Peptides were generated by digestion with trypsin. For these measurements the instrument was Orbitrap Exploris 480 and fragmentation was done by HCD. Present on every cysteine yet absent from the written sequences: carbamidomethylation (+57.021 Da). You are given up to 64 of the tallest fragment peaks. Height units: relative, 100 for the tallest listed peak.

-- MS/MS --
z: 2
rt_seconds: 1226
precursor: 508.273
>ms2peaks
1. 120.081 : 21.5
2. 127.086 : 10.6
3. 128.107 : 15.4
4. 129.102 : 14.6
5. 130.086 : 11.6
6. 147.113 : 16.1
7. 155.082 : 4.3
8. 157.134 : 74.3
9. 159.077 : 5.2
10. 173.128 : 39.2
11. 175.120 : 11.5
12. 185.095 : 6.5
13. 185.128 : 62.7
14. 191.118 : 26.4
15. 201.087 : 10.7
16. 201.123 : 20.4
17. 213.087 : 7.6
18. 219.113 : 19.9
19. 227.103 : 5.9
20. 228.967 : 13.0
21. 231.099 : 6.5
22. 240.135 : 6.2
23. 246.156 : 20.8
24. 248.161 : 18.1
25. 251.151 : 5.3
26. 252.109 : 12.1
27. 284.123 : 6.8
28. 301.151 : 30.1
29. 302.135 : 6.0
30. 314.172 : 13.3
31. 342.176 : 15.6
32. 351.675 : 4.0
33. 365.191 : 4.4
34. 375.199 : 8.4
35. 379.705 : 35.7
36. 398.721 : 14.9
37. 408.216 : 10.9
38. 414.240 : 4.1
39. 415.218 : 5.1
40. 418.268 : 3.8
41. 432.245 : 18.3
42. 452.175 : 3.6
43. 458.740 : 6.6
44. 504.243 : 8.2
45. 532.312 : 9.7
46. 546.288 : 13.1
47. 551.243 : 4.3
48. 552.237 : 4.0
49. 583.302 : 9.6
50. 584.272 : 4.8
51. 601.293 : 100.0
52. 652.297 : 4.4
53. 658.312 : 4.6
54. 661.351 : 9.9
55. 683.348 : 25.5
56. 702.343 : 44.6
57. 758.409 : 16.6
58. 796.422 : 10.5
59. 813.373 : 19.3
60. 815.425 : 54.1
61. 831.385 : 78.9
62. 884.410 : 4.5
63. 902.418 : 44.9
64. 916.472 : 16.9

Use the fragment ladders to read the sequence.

At charge 2+, a precursor m/z of 508.273 gives a neutral mass of 1014.531 Da.

Series: y; read from: C-terminus; start: water plus a proton (19.018):
y1 147.113: +128.095 = K
y2 248.161: +101.048 = T
y4 418.268: +170.107 = a gap that fits A + V, or G + L/I (order open)
y5 532.312: +114.044 = N
y6 661.351: +129.039 = E
y7 758.409: +97.058 = P
y8 815.425: +57.016 = G
y9 916.472: +101.047 = T
Between the last y ion and the whole peptide (MH+): 99.07 = V

Combined: VTGPEN{170.107}TK. These steps give only the mass of each gap.

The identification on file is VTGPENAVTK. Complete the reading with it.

170.107: AV, 170.106 by calculation
Its calculated mass is 1014.535 Da, and the precursor gives 1014.531.

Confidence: near certain, 99%
Peak assignments:
* 129.102 = y1-H2O
* 130.086 = y1-NH3
* 147.113 = y1
* 173.128 = a2
* 201.123 = b2
* 240.135 = b3-H2O
* 248.161 = y2
* 284.123 = GPE internal
* 379.705 = y7^2
* 408.216 = y8^2
* 418.268 = y4
* 458.740 = y9^2
* 532.312 = y5
* 652.297 = b7-NH3
* 661.351 = y6
* 758.409 = y7
* 815.425 = y8
* 916.472 = y9